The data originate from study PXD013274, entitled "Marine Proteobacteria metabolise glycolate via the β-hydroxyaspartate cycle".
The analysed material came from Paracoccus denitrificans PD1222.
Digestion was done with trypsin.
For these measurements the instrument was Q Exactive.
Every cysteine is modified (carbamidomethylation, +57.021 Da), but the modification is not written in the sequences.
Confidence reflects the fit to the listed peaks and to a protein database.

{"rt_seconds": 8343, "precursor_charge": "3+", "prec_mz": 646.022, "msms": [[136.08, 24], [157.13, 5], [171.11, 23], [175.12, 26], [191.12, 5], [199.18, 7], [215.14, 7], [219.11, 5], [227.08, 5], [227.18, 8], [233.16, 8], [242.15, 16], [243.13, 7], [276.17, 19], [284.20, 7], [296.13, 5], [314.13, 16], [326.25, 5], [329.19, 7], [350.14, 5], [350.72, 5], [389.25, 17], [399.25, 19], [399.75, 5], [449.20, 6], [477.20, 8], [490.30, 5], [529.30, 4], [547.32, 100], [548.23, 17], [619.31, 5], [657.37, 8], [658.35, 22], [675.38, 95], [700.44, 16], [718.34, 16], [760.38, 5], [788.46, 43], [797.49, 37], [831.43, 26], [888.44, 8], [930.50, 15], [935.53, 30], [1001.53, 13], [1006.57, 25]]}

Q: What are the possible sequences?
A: IGLPTDYAVAFLQGTLTR, probability 99%

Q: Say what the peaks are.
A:
* 136.08 = imm. Y
* 171.11 = b(2)
* 175.12 = y(1)
* 191.12 = internal AF-CO
* 215.14 = internal TL
* 219.11 = internal AF
* 242.15 = internal LQ
* 276.17 = y(2)
* 284.20 = b(3)
* 296.13 = internal PTD-H2O
* 314.13 = internal PTD
* 329.19 = y(6)-H2O(2+)
* 350.14 = internal DYA
* 389.25 = y(3)
* 449.20 = internal DYAV
* 477.20 = internal PTDY
* 490.30 = y(4)
* 547.32 = y(5)
* 548.23 = internal PTDYA
* 657.37 = y(6)-H2O
* 658.35 = y(6)-NH3
* 675.38 = y(6)
* 760.38 = b(7)
* 788.46 = y(7)
* 831.43 = b(8)
* 930.50 = b(9)
* 935.53 = y(8)
* 1001.53 = b(10)
* 1006.57 = y(9)

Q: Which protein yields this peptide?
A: Transcriptional regulator, LysR family (Pden_1020, A1B0T7), residues 99 to 116.

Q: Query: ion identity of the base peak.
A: The signal at m/z 547.32 is annotated y(5): the last 5 residues (GTLTR), charge 1+.

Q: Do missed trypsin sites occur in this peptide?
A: Zero.

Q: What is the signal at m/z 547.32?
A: The peak at m/z 547.32 is assigned to y(5), which represents the last 5 residues (GTLTR), charge 1+.